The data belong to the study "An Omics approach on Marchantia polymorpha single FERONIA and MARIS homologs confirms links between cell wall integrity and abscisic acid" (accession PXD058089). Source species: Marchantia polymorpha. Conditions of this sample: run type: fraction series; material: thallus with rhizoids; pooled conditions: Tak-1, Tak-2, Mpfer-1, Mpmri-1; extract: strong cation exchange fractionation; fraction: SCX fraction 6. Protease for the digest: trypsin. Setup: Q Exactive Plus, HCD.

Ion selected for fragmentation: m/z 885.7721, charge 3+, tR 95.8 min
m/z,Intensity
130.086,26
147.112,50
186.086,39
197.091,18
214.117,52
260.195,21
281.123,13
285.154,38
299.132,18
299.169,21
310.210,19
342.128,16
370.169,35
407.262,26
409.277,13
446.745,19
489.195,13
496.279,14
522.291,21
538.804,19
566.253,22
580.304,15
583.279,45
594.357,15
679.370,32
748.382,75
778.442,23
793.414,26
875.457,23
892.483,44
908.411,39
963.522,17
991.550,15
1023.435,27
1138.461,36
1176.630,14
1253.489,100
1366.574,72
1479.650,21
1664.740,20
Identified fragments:
y1 +K: 147.112
y2 +I: 260.195
y3 +F: 407.262
y4 +D: 522.291
y6 +PE: 748.382
y7 +C[+57.0215]: 908.411
y8 +D: 1023.435
y9 +D: 1138.461
y10 +D: 1253.489
y11 +L: 1366.574
y12 +L: 1479.650
y14 +GQ: 1664.740
b2 +VN: 214.117
b6: 583.279
b8 +PL: 793.414
b9 +V: 892.483
b10 +V: 991.550
b12 +GQ: 1176.630
y1-NH3: 130.086
b2-NH3: 197.091
b6-NH3: 566.253
b9-NH3: 875.457
int NA: 186.086
int NPS-H2O: 281.123
int VGQ: 285.154
int NPS: 299.132
int GQL: 299.169
int PLV: 310.210
int PED: 342.128
int PSNA: 370.169
int PLVV: 409.277
int PEDF: 489.195
int PSNAPL: 580.304
int PLVVGQ: 594.357
Best match: VNPSNAPLVVGQLLDDDC[+57.0215]PEDFIK, 99%
Molecular formula: C116H183N29O40S
Calculated mass: 2654.2898 Da
Cleavages seen: 16 of 23
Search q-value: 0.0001
Protein: Clathrin heavy chain (AXG93_2402s1260, A0A176VTJ1)
Residues: 821-844
Stretches of unproven order: V1-N2, P3-A6, P7-L8, G11-Q12, P19-E20